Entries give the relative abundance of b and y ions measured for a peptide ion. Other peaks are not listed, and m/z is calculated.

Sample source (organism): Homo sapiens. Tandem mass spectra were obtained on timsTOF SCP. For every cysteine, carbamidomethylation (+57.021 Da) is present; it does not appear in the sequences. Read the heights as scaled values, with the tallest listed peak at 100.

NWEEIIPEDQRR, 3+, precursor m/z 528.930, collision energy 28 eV
301.130 60 b2
400.704 80 y6^2+
430.172 41 b3
457.246 54 y7^2+
459.279 48 y3
513.788 100 y8^2+
574.306 13 y4
578.309 75 y9^2+
642.831 92 y10^2+
703.348 37 y5
800.401 46 y6
913.485 70 y7

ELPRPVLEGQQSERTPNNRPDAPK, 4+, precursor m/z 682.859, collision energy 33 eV
244.166 66 y2
315.203 100 y3
346.708 38 b6^2+
403.250 21 b7^2+
467.771 54 b8^2+
496.282 47 b9^2+
496.288 45 b4
504.765 43 y9^2+
527.282 41 y5
555.289 20 y10^2+
683.383 19 y6
692.409 21 b6
732.378 26 b13^2+
741.376 83 y13^2+
797.426 42 y7
805.406 50 y14^2+
805.493 51 b7
860.952 30 b15^2+
869.435 45 y15^2+
897.946 35 y16^2+
934.536 27 b8
962.467 27 y17^2+
966.500 25 b17^2+
991.557 31 b9
1008.522 5 y9
1023.522 16 b18^2+

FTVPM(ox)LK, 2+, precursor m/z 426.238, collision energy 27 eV
249.123 50 b2
260.197 38 y2
407.232 66 y3
504.285 100 y4
603.353 57 y5
704.401 38 y6

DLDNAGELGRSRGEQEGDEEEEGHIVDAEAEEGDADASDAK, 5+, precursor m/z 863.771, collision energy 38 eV
491.246 79 y5
606.273 100 y6
677.310 62 y7
792.337 75 y8
849.358 56 y9
853.374 93 y17^2+
978.401 76 y10
1107.444 80 y11

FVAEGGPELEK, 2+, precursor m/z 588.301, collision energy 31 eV
247.144 64 b2
318.181 74 b3
615.335 51 y5
658.320 100 b7
729.378 58 y7
858.420 17 y8
929.457 88 y9
1028.526 70 y10

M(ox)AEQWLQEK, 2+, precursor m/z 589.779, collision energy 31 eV
219.080 44 b2
276.155 43 y2
348.122 41 b3
404.214 100 y3
517.298 47 y4
662.260 24 b5
703.377 59 y5
775.344 37 b6
831.436 42 y6
960.479 69 y7
1031.516 34 y8